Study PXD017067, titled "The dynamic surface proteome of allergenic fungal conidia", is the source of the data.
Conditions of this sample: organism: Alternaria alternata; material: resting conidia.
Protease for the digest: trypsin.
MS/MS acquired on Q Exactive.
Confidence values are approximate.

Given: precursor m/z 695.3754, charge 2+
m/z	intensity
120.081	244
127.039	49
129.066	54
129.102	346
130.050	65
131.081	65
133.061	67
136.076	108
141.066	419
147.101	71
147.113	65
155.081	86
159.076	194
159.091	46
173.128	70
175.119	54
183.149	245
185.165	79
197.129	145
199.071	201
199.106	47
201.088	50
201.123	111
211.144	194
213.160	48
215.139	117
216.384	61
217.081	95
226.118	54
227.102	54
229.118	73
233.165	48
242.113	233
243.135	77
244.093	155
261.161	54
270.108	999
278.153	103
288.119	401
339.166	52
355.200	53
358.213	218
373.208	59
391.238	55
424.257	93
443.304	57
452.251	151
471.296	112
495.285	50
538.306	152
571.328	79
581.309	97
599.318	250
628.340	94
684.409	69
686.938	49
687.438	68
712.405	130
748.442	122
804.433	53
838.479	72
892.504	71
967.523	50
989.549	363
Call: ASEIPGSPIFIMK
Match probability: 99%
Modifications: none; Chemical formula: C64H104N14O18S; Mass error: -0.8 ppm; Matched intensity: 56%; Bonds covered: 9 of 12; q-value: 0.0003; Specificity: one end was not made by the enzyme; Residues the ladder does not order: A1-S2, G6-S7, P8-I9
Peak labels:
120.081: F immonium
129.102: y1-18
131.081: a2
141.066: b2-18
147.113: y1
159.076: b2
242.113: int PGS
270.108: b3-18
278.153: y2
288.119: b3
339.166: int PGSP
355.200: int IPGS
358.213: int PIF
391.238: y3
452.251: int PGSPI
471.296: int PIFI
538.306: y4
599.318: int PGSPIF
748.442: y6
892.504: y8
989.549: y9